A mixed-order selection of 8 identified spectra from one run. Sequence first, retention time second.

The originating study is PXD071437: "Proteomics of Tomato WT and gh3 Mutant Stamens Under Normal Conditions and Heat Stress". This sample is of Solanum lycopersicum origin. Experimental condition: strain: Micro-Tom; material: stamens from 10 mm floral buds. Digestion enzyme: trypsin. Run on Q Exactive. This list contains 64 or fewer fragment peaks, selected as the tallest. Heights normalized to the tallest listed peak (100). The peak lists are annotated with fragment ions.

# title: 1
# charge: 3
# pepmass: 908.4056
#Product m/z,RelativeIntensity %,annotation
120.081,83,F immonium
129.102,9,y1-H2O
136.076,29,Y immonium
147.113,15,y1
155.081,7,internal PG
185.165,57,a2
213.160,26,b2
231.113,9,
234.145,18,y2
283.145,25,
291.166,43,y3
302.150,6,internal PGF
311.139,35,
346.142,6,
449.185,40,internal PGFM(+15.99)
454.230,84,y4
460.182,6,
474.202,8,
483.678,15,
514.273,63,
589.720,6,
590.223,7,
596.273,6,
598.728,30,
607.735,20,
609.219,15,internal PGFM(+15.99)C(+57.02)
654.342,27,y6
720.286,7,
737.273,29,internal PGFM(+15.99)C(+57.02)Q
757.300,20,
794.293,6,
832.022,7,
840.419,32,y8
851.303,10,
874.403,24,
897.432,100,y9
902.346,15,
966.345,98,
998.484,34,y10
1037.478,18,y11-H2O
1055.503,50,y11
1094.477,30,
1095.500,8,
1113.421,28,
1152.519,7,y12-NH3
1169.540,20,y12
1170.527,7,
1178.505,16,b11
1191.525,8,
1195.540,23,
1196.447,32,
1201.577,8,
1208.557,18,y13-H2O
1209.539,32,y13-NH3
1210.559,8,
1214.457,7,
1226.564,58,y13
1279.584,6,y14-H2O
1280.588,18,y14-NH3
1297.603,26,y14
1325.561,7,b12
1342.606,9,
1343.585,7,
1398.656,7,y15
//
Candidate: VIPGFM(+15.99)C(+57.02)QGGDFTAGNGTGGESIYGSK (prob. 99%)
RT (min): 69.5

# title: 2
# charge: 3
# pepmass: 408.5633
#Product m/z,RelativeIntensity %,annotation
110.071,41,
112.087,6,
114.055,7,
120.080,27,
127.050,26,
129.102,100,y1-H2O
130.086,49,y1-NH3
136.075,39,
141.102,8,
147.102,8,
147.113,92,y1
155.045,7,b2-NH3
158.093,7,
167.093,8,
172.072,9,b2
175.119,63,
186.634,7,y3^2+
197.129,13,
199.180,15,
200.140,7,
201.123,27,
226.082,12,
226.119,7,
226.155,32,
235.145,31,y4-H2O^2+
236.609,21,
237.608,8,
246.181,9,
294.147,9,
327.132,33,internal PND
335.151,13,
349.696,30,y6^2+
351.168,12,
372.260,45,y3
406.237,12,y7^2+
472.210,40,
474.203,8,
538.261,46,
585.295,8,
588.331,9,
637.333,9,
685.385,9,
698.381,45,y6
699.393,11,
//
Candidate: GNQLLPNDPKK (prob. 99%)
RT (min): 33.4

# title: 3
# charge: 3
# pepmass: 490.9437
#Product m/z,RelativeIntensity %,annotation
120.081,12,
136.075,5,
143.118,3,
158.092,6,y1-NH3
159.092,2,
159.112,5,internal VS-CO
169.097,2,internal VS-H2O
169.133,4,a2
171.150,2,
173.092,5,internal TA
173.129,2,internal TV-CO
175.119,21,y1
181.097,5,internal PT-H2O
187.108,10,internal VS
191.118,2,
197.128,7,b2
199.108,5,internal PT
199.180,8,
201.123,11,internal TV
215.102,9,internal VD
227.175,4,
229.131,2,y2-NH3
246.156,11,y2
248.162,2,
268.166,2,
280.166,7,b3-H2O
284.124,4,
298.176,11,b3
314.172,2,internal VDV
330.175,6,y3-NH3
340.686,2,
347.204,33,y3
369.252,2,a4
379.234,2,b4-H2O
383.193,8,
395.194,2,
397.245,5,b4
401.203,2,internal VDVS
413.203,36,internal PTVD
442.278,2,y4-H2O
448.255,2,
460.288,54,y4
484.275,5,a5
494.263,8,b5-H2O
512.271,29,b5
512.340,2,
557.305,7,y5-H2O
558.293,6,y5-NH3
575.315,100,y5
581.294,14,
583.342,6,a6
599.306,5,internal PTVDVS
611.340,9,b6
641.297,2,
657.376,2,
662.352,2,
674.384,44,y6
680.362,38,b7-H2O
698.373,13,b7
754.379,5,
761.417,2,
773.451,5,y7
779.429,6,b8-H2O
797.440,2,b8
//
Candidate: VPTVDVSVVDLTAR (prob. 98%)
RT (min): 75.8

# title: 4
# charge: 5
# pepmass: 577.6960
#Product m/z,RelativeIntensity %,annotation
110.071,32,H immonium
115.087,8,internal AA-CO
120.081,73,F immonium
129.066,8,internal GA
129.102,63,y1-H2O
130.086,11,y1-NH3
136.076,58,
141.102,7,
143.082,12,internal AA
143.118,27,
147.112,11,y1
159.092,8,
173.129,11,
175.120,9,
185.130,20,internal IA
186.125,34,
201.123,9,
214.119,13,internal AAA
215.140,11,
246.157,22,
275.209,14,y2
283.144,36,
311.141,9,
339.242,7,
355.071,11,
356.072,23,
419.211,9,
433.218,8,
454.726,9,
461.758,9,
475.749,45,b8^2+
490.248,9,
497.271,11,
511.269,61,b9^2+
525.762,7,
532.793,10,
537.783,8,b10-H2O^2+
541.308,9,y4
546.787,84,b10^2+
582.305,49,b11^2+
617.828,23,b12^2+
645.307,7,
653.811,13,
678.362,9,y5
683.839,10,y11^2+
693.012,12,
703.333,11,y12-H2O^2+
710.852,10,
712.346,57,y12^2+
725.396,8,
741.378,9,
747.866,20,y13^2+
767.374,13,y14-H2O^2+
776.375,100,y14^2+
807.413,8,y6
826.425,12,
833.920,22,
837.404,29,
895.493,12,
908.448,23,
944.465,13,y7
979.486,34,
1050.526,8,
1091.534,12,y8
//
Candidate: HKIEEEIAAAAAVGAGGFAFHEHHEKK (prob. 98%)
RT (min): 69.2

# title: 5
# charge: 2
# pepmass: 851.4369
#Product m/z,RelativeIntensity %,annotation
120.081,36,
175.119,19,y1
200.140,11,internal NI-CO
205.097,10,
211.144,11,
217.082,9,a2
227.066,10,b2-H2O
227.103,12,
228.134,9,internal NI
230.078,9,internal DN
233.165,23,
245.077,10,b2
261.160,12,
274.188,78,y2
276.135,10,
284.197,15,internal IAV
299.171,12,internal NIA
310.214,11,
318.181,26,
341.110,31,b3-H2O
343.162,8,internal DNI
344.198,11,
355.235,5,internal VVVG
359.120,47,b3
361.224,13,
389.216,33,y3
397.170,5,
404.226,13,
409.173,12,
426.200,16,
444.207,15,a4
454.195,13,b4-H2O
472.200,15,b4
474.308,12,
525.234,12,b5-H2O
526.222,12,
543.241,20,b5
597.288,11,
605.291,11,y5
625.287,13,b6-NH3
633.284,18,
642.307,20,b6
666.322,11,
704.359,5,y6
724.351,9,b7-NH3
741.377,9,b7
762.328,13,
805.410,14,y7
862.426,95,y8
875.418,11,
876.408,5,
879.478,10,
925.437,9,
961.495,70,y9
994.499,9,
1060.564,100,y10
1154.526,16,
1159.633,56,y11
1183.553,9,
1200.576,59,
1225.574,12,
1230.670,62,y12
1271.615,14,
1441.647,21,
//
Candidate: EDNIAVVVGTVTDDVR (prob. 99%)
RT (min): 83.8

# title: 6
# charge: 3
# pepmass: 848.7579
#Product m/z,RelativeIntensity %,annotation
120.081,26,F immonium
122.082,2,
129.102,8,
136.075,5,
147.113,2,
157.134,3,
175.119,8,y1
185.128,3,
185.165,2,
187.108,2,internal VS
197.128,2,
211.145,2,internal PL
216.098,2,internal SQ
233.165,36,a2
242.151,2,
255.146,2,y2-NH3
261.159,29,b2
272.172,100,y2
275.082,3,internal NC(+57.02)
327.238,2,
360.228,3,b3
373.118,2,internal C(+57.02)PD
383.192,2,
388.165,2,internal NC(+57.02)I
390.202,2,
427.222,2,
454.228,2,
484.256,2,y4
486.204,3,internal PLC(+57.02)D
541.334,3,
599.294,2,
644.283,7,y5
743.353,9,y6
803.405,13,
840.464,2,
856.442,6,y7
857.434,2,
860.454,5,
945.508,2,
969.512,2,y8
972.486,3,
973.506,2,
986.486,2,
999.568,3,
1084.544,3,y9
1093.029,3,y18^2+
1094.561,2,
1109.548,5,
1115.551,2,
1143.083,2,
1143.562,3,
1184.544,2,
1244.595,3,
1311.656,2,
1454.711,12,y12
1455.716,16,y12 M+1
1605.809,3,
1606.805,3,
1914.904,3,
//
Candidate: FLVSQNC(+57.02)IKPLC(+57.02)DLLVC(+57.02)PDPR (prob. 90%)
RT (min): 91.0

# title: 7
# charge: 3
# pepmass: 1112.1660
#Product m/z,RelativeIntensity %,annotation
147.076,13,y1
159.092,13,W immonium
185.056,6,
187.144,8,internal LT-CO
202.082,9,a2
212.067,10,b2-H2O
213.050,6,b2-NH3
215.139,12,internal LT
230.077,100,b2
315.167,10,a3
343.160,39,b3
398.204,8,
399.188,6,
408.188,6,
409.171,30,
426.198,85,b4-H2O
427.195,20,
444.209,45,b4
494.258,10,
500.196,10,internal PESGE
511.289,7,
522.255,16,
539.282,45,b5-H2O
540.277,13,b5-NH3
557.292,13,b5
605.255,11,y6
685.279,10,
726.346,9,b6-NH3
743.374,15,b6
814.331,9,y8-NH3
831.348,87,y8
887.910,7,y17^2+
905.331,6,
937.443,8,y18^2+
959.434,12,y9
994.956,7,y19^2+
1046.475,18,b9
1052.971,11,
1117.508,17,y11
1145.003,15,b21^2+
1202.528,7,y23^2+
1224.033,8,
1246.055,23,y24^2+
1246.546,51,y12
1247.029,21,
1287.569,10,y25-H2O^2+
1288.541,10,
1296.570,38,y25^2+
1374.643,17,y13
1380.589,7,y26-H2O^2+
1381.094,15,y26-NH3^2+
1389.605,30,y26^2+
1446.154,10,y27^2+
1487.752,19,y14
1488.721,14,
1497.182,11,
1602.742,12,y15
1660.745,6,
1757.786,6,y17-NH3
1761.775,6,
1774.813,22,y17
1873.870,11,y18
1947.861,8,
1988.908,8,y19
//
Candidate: DNLTLWTSDNADDVGDDIKEASKPESGEGQQ (prob. 99%)
RT (min): 73.7

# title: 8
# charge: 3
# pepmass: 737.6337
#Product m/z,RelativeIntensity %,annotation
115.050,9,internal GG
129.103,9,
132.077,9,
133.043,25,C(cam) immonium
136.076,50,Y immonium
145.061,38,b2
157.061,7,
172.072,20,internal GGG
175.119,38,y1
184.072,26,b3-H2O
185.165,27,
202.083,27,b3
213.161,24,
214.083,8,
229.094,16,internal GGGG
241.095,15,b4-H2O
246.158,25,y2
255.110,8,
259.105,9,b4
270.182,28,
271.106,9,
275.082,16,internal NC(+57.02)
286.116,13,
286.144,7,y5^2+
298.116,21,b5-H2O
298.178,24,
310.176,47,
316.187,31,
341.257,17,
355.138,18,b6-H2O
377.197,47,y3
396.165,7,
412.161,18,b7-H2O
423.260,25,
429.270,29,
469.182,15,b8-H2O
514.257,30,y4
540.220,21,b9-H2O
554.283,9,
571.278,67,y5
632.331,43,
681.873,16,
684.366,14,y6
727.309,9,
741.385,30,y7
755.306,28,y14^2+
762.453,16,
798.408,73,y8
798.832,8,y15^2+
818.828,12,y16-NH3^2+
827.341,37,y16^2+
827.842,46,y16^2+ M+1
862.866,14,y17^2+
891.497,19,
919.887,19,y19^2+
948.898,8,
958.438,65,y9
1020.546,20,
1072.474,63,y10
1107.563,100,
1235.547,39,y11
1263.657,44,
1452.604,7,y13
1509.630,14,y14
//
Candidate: SGGGGGGGAGSGGC(+57.02)YNC(+57.02)GGLGHMAR (prob. 99%)
RT (min): 37.9